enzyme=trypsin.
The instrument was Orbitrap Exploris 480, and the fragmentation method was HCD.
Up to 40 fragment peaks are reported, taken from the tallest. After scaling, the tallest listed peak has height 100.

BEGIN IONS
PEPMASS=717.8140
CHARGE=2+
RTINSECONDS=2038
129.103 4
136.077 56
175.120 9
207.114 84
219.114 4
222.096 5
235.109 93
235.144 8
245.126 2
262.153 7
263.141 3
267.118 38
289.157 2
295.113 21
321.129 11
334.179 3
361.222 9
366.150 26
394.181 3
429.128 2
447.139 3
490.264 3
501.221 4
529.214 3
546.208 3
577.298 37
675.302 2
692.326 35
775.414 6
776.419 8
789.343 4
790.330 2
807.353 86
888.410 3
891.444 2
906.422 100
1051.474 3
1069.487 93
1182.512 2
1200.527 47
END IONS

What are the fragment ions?
* 136.077 = immonium Y
* 175.120 = y1
* 207.114 = a2
* 235.109 = b2
* 235.144 = int. YV-28
* 245.126 = y2-17
* 262.153 = y2
* 263.141 = int. YV
* 267.118 = int. YM-28
* 295.113 = int. YM
* 361.222 = y3
* 366.150 = b3
* 394.181 = int. MYV
* 447.139 = int. DDSE
* 490.264 = y4
* 501.221 = a4
* 529.214 = b4
* 577.298 = y5
* 675.302 = y6-17
* 692.326 = y6
* 789.343 = y7-18
* 790.330 = y7-17
* 807.353 = y7
* 888.410 = y8-18
* 906.422 = y8
* 1051.474 = y9-18
* 1069.487 = y9
* 1182.512 = y10-18
* 1200.527 = y10

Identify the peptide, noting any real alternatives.
AYMYVDDSEVSR (0.99)

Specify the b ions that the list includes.
b2, b3 and b4.

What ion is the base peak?
What appears at m/z 906.422 is y8, namely the last 8 residues (VDDSEVSR), charge 1+.

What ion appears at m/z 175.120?
It is y1 at m/z 175.120: the last residue (R), charge 1+.

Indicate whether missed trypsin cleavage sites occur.
None were missed.